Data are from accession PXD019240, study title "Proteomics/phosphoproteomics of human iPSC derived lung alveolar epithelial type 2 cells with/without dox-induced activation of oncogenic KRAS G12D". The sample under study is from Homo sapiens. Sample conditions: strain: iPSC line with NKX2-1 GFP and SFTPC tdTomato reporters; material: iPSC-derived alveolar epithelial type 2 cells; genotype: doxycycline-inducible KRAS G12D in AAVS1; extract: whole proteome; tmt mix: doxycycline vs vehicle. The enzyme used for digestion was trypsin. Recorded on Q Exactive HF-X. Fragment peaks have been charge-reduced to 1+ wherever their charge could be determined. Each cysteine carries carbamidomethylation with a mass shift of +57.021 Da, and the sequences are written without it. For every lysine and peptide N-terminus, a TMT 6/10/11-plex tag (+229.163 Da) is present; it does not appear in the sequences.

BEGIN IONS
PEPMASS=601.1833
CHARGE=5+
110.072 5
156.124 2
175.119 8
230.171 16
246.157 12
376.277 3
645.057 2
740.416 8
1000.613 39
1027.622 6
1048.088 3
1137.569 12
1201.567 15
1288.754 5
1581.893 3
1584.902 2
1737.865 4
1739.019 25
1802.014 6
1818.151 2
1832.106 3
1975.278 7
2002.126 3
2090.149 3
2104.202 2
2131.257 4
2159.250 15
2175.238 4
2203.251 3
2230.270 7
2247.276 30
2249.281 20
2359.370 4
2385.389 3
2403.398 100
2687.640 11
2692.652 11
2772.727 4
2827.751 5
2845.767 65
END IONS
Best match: VEKPDTKEKKPEAK, probability 60%
Measured neutral mass: 3000.880 Da
Ion assignments:
  376.277 y1
  1975.278 y9
  1027.622 b5
  230.171 tag ion